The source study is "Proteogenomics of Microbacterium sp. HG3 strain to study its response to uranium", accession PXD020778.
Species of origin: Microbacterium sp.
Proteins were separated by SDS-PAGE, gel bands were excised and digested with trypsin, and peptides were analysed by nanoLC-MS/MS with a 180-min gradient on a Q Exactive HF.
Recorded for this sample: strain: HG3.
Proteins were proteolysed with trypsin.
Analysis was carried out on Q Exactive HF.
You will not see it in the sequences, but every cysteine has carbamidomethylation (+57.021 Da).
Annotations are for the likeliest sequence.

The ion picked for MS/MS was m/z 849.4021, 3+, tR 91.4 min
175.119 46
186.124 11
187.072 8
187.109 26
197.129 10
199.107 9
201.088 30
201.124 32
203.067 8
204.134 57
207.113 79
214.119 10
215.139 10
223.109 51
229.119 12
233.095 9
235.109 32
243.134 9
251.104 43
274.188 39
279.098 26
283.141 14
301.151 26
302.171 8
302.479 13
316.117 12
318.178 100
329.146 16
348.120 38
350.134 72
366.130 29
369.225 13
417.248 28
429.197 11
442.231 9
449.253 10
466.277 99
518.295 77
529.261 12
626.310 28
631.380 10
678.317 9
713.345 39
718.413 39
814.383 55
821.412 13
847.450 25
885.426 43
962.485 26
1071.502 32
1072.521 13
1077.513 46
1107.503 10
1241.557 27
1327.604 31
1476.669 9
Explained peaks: y2-H2O = 186.124; y2-NH3 = 187.109; y2 = 204.134; internal VGG = 214.119; a2 = 251.104; b2 = 279.098; y3-NH3 = 301.151; internal SIT = 302.171; internal DAE = 316.117; y3 = 318.178; b3-H2O = 348.120; b3 = 366.130; y4 = 417.248; internal LDAE = 429.197; y5 = 518.295; y6 = 631.380; b7 = 678.317; y7 = 718.413; y8 = 847.450; y9 = 962.485; y10 = 1077.513; y12 = 1327.604
Candidates, best first:
- YDSVGGVLDAEISYDDESITVNGK (0.95)
Mods: none
Calculated monoisotopic mass: 2545.1708 Da
Error: +5.4 ppm
Cleavages seen: 13 of 23
Measured neutral mass: 2545.184 Da
Further peaks fit a co-eluting peptide: VTVNDPWGYGGSLEWATSCPPPR (3+, m/z 849.40): y1 = 175.119; b2 = 201.124; y3 = 369.225; y4 = 466.277; b5 = 529.261; y5 = 626.310; y6 = 713.345; y8 = 885.426; y9 = 1071.502